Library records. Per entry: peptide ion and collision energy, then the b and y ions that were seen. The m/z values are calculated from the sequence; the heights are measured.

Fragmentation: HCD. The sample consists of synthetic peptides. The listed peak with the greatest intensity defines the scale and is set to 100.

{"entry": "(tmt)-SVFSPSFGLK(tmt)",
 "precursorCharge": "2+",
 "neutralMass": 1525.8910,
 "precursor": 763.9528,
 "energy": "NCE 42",
 "msms": [[317.202, 100, "b1"], [376.276, 56, "y1"], [416.271, 68, "b2"], [489.360, 14, "y2"], [546.381, 29, "y3"], [563.339, 44, "b3"], [650.371, 29, "b4"], [693.450, 13, "y4"], [780.482, 6, "y5"], [834.456, 6, "b6"], [877.534, 28, "y6"], [964.567, 8, "y7"], [981.524, 3, "b7"], [1038.546, 5, "b8"], [1111.635, 5, "y8"], [1151.630, 1, "b9"], [1210.703, 1, "y9"]]}

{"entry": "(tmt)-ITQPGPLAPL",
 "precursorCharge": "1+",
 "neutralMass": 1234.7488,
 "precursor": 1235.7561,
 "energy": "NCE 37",
 "msms": [[229.155, 21, "y2"], [300.192, 6, "y3"], [343.254, 63, "b1"], [444.302, 73, "b2"], [510.329, 3, "y5"], [572.361, 100, "b3"], [664.403, 8, "y7"], [669.413, 6, "b4"], [726.435, 25, "b5"], [792.461, 2, "y8"], [823.488, 5, "b6"], [936.572, 18, "b7"], [1007.609, 8, "b8"]]}

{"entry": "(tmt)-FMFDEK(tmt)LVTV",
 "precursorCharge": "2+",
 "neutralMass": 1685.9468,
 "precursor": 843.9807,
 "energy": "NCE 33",
 "msms": [[219.134, 2, "y2"], [377.239, 20, "b1"], [508.279, 13, "b2"], [628.841, 24, "b6²⁺"], [655.348, 6, "b3"], [685.383, 59, "b7²⁺"], [734.917, 100, "b8²⁺"], [770.374, 32, "b4"], [785.441, 37, "b9²⁺"], [788.544, 8, "y5"], [899.417, 7, "b5"], [917.587, 20, "y6"], [1032.614, 5, "y7"], [1179.682, 9, "y8"], [1310.723, 10, "y9"], [1369.759, 1, "b7"]]}

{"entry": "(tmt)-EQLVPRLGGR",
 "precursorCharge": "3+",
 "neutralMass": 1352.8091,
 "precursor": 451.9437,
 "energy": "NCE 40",
 "msms": [[175.119, 15, "y1"], [232.140, 2, "y2"], [289.162, 10, "y3"], [328.204, 12, "y6²⁺"], [359.213, 24, "b1"], [377.738, 4, "y7²⁺"], [402.246, 19, "y4"], [434.280, 4, "y8²⁺"], [476.793, 2, "b6²⁺"], [487.271, 100, "b2"], [498.309, 19, "y9²⁺"], [600.355, 55, "b3"], [655.400, 7, "y6"], [699.424, 10, "b4"], [754.468, 2, "y7"], [867.552, 1, "y8"], [995.611, 2, "y9"]]}